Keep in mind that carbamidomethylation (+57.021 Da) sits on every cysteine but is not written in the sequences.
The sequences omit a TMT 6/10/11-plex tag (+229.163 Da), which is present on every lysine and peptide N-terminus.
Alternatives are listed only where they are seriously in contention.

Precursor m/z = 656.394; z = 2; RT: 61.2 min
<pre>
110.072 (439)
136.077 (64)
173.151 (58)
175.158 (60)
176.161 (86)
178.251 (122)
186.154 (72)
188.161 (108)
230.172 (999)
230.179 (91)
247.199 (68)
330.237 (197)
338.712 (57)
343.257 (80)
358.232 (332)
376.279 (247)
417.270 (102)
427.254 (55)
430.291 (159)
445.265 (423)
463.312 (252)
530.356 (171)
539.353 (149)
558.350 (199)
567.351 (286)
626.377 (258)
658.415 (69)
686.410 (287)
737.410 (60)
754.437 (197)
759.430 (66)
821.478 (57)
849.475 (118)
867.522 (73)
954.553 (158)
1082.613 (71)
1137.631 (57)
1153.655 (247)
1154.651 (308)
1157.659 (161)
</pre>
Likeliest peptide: QSIQYSK
Confidence: 99%
Modifications: only the fixed ones | Calculated mass: 1310.7600 Da | Explained intensity: 61% | Backbone bonds with an ion: 6 of 6 | Source protein: Major facilitator superfamily MFS_1 (Dhaf_0817, B8FWZ4) | Protein's organism: Desulfitobacterium hafniense | Stretches of unproven order: none
Assigned peaks:
136.077 Imm-Y
230.172 tag ion
330.237 a1
358.232 b1
376.279 y1
417.270 a2
427.254 b2-H2O
445.265 b2
463.312 y2
530.356 a3
558.350 b3
626.377 y3
658.415 a4
686.410 b4
737.410 y4-NH3
754.437 y4
821.478 a5
849.475 b5
867.522 y5
954.553 y6

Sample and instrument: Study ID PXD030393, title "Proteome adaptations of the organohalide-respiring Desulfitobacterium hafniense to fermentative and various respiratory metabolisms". Species sampled: Desulfitobacterium hafniense DCB-2. The peptides result from digestion with trypsin. Acquired on Orbitrap Fusion Lumos with HCD.